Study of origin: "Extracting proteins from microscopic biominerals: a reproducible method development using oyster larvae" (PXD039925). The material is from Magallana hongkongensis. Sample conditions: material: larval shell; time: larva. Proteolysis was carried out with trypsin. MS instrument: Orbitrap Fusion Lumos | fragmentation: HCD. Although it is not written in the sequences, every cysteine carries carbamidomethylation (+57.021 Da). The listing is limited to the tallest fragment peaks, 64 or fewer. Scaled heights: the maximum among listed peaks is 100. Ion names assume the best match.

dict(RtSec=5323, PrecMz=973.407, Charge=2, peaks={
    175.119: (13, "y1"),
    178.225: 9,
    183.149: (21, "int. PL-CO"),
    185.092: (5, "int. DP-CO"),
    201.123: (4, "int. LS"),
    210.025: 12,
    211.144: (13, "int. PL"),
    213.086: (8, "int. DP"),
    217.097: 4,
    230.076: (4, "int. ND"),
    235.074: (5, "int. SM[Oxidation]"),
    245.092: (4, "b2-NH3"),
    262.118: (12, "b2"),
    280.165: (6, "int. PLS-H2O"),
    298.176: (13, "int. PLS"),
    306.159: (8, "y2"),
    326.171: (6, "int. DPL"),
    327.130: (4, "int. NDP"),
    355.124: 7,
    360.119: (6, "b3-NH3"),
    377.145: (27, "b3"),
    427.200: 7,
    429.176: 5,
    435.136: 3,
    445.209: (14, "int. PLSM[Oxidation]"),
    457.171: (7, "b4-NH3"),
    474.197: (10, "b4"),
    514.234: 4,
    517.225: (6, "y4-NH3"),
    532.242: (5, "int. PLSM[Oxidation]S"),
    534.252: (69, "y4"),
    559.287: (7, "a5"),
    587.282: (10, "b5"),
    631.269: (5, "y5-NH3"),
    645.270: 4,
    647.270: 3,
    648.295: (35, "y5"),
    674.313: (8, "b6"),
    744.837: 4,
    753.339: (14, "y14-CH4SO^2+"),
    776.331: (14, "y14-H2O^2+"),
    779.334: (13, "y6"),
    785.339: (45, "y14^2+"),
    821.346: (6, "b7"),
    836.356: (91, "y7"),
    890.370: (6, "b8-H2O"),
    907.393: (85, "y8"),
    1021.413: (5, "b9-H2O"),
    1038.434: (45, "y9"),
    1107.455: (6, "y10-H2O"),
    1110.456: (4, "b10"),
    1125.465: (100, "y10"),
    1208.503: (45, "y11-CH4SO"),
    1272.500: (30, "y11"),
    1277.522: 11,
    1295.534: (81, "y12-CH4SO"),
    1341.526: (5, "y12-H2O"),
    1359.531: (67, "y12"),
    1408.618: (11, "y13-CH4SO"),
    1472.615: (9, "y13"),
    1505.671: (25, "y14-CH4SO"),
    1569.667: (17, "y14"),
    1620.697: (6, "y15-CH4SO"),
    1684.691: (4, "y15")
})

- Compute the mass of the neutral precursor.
  First m/z − 1.00728, then × 2: 1944.799 Da.

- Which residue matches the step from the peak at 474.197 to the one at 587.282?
  For a gap of 113.085, the match is leucine or isoleucine (L/I), with residue mass 113.084.

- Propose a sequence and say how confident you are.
  - FNDPLSM[Oxidation]SMAGMNPMMR: 0.99

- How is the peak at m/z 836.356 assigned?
  m/z 836.356, ion y7, the last 7 residues (GMNPMMR), charge 1+.

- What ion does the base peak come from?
  m/z 1125.465 is y10: the last 10 residues (SMAGMNPMMR), charge 1+.

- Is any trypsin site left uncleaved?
  Count: 0.

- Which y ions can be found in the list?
  y1, y2, y4, y5, y6, y7, y8, y9, y10, y11, y12, y13, y14 and y15.